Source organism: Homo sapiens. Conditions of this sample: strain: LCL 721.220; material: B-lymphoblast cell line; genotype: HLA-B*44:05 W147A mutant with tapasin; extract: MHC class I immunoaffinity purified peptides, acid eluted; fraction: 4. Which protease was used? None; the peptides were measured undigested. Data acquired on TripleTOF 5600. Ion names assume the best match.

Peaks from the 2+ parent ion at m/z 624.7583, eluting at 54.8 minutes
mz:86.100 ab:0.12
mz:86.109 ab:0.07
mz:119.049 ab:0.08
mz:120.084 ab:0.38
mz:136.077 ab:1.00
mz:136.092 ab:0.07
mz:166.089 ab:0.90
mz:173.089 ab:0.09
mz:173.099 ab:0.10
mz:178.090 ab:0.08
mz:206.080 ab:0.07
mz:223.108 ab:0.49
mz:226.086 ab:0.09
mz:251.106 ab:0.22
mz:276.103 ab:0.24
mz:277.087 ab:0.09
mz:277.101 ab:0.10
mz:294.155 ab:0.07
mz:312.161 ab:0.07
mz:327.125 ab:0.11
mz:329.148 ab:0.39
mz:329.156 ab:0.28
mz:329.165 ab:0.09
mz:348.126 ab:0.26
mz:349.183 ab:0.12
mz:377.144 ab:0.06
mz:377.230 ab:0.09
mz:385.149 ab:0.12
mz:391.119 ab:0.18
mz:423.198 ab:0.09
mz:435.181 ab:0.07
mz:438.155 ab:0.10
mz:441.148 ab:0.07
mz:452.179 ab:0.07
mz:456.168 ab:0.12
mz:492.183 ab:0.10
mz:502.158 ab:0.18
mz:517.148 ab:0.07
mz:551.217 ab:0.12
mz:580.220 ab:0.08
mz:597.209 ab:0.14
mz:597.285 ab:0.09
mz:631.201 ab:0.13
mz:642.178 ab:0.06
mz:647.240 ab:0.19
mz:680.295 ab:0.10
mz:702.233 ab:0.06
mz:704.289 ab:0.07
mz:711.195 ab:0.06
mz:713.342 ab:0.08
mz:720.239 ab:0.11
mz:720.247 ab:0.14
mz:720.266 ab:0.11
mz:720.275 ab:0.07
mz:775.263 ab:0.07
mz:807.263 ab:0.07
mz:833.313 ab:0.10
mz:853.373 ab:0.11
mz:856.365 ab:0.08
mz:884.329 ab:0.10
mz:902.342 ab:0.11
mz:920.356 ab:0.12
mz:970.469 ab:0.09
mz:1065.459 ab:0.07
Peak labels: 166.089 -> y1, 329.148 -> y2, 348.126 -> b3, 720.247 -> b6, 833.313 -> b7, 920.356 -> b8, 702.233 -> b6-H2O, 856.365 -> b8-CH4SO, 902.342 -> b8-H2O, 1065.459 -> b9-H2O, 173.089 -> a2, 136.077 -> imm. Y
Top hit: AEM(+15.99)QDELSYF [near certain, 99%]
PTMs: oxidation on M3
Chemical formula: C54H77N11O21S
Theoretical neutral mass: 1247.5016 Da
Intensity explained: 35%
Cleavages seen: 5 of 9
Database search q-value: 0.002
Organism: Homo sapiens
Residues the ladder does not order: A1-M3, Q4-E6